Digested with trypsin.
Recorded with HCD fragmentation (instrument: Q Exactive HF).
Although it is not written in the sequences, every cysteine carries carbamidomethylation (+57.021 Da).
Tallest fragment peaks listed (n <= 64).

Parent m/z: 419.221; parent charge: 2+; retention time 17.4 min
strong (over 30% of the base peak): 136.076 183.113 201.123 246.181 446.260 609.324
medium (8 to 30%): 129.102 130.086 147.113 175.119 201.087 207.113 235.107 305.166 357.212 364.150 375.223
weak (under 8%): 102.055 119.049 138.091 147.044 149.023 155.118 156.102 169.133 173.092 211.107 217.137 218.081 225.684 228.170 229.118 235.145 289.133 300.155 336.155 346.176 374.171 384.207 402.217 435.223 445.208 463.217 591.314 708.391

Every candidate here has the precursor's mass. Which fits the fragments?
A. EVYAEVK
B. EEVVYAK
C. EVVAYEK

Candidate A.

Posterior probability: 0.99
Identified fragments:
a1 102.055
y1-H2O 129.102
y1-NH3 130.086
Y immonium 136.076
y1 147.113
internal-AE-CO 173.092
internal-AE 201.087
a2 201.123
internal-YA-CO 207.113
b2-H2O 211.107
y2-H2O 228.170
b2 229.118
internal-YA 235.107
y2 246.181
internal-AEV 300.155
y5++ 305.166
y3-H2O 357.212
internal-YAE 364.150
b3-H2O 374.171
y3 375.223
a4 435.223
b4-H2O 445.208
y4 446.260
b4 463.217
y5-H2O 591.314
y5 609.324
y6 708.391